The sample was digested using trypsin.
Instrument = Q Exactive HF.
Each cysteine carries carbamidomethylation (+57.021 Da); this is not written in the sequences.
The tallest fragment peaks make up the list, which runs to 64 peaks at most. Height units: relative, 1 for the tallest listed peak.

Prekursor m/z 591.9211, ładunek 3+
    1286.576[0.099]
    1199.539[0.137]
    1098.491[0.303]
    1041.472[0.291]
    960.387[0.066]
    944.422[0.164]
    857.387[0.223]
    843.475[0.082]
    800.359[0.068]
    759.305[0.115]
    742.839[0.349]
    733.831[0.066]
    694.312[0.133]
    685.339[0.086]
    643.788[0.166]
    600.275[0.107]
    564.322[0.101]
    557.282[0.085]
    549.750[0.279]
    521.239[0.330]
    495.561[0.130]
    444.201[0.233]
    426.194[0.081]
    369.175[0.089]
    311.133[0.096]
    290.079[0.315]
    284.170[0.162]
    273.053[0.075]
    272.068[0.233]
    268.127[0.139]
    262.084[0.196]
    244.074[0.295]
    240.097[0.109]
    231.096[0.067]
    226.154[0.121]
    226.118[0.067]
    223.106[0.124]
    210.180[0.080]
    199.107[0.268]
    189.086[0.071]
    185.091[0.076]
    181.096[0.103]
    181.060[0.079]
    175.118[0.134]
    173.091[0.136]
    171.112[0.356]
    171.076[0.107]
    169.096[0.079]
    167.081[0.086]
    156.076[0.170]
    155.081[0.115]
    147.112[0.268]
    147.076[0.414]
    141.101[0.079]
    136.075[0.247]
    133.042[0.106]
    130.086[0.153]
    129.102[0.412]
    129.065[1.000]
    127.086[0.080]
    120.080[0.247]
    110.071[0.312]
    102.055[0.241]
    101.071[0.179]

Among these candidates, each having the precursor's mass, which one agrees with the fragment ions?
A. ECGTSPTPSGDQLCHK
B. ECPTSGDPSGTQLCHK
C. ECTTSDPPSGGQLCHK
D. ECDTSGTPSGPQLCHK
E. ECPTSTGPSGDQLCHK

ECPTSTGPSGDQLCHK, listed as E.

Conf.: 99%
Fragment annotation:
y(1): 147.112
y(2): 284.170
y(3): 444.201
y(4): 557.282
y(5): 685.339
y(6): 800.359
y(7): 857.387
y(8): 944.422
y(9): 1041.472
y(9)++: 521.239
y(10): 1098.491
y(10)++: 549.750
y(11): 1199.539
y(11)++: 600.275
y(12): 1286.576
y(12)++: 643.788
y(13)++: 694.312
y(14)++: 742.839
y(14)+++: 495.561
b(2): 290.079
y(1)-H2O: 129.102
y(1)-NH3: 130.086
y(14)-H2O++: 733.831
b(2)-H2O: 272.068
a(1): 102.055
a(2): 262.084
GP-CO internal: 127.086
GP internal: 155.081
PS-H2O internal: 167.081
TS-H2O internal: 171.076
PT-CO internal: 171.112
PT-H2O internal: 181.096
PS internal: 185.091
TS internal: 189.086
PT internal: 199.107
Q immonium: 101.071
H immonium: 110.071
C(cam) immonium: 133.042